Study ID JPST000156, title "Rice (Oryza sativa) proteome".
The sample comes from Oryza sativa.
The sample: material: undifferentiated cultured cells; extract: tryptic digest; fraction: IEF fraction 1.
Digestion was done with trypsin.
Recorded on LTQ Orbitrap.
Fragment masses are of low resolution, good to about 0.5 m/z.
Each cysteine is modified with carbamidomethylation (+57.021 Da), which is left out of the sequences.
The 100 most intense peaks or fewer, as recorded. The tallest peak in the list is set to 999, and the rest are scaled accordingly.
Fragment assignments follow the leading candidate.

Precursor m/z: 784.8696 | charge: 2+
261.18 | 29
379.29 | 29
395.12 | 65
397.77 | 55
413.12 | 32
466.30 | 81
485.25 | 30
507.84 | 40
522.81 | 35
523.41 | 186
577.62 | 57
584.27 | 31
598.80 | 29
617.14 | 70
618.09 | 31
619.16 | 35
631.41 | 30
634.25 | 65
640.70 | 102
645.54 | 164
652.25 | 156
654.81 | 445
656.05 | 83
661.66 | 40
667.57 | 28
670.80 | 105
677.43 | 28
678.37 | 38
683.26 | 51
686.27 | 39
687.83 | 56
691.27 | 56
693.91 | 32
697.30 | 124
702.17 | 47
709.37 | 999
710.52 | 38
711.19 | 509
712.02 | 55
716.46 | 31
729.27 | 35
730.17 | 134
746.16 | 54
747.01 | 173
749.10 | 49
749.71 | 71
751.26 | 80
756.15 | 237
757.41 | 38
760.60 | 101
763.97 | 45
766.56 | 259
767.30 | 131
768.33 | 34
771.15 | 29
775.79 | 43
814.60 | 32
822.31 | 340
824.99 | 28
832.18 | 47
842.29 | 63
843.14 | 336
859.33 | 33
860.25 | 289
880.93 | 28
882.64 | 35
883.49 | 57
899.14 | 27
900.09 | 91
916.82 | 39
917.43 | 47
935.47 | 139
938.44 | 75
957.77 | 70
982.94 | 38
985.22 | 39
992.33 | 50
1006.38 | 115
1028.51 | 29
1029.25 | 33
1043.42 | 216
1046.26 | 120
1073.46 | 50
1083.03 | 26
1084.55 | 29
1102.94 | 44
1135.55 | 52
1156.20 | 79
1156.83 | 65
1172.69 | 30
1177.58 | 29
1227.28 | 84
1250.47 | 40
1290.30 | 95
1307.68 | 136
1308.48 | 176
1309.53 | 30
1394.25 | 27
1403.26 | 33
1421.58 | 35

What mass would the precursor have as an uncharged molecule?
Using (m/z − 1.00728) × 2, the mass is 1567.725 Da.

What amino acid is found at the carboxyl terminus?
R, arginine.

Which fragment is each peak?
y(3) (379.29) | y(4) (466.30) | y(5) (523.41) | b(6)-NH3 (617.14) | b(6)-NH3 M+1 (618.09) | y(6) (652.25) | y(13)++ (654.81) | y(7)-H2O (691.27) | y(7) (709.37) | y(7) M+1 (710.52) | b(7)-H2O (729.27) | b(7)-NH3 (730.17) | b(7) (747.01) | y(8) (822.31) | b(8)-H2O (842.29) | b(8) (860.25) | y(9) (935.47) | y(10) (1006.38) | b(10)-H2O (1028.51) | b(10) (1046.26) | y(11) (1135.55) | y(12) (1250.47) | y(13) (1307.68)

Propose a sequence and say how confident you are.
NFGDEALIGEGSFGR
Chance of being right: 0.99

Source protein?
non-specific serine/threonine protein kinase (Os05g0135800, Q6AVZ1), residues 67 to 81 (other genes whose proteins hold it: 1).

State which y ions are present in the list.
y3, y4, y5, y6, y7, y8, y9, y10, y11, y12 and y13.